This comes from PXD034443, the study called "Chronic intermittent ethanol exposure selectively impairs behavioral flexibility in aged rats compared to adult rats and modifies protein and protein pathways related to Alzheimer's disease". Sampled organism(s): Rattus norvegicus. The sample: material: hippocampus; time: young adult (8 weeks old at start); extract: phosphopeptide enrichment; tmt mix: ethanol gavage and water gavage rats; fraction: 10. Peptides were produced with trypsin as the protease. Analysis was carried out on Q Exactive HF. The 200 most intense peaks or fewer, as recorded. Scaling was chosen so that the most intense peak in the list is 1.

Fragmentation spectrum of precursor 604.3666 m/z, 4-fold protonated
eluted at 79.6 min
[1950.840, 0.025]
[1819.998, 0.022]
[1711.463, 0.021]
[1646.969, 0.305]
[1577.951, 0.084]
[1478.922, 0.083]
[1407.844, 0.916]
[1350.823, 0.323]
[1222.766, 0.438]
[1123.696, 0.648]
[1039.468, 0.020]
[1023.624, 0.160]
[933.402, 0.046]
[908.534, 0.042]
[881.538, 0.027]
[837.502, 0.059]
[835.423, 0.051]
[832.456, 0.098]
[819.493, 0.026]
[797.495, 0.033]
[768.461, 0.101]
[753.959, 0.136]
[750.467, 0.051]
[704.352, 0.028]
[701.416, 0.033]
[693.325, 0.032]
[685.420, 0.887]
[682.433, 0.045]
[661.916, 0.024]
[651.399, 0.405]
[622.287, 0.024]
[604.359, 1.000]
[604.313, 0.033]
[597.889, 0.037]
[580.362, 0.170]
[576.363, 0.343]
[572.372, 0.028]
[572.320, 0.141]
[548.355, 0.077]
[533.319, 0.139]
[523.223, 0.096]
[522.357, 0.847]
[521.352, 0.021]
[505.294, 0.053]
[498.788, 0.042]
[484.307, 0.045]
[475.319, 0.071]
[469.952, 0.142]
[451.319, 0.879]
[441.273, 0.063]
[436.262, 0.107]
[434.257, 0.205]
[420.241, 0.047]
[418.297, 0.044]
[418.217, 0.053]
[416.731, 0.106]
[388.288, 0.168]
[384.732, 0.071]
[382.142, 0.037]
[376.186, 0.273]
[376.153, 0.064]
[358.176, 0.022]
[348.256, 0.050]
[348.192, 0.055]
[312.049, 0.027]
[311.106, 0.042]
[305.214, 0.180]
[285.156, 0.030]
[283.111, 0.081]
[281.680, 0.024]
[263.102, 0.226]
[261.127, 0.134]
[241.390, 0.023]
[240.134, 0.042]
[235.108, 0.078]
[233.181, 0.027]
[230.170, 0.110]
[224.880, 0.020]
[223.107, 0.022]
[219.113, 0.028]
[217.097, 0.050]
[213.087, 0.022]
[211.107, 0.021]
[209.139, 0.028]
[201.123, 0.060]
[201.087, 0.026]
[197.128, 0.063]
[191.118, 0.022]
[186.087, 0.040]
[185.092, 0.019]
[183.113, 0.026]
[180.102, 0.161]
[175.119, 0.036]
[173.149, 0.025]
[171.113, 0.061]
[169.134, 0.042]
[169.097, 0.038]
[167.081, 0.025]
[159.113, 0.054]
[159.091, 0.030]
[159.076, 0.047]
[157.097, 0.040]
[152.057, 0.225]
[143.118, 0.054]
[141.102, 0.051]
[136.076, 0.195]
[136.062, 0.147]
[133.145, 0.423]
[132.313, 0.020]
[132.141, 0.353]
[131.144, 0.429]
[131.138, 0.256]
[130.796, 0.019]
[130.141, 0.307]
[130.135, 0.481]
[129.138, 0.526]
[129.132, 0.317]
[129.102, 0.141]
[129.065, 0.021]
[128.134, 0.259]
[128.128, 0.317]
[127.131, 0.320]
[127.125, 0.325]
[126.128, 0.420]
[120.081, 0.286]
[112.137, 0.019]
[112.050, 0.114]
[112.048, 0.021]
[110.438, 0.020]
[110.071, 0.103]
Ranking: {"[+304.2071]-TK[+304.2071]EGVVQGVASVAEK[+304.2071]": "near certain"}
Calculated mass: 2413.4362 Da
Error: +0.4 ppm
Bonds covered: 11 of 14
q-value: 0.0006
Observed mass: 2413.437 Da
Stretches of unproven order: T1-E3, G4-V5
Ions assigned:
  126.128 reporter
  127.125 reporter
  127.131 reporter
  128.128 reporter
  128.134 reporter
  129.132 reporter
  129.138 reporter
  130.135 reporter
  130.141 reporter
  131.138 reporter
  131.144 reporter
  132.141 reporter
  133.145 reporter
  281.680 y2-H2O++
  285.156 internal-VQG
  305.214 cleaved tag
  451.319 y1+
  484.307 b3++
  580.362 y2+
  651.399 y3+
  750.467 y4+
  753.959 b9++
  819.493 y5-H2O+
  837.502 y5+
  908.534 y6+
  1123.696 b5+
  1222.766 b6+
  1350.823 b7+
  1407.844 b8+
  1577.951 b10+
  1646.969 b11-H2O+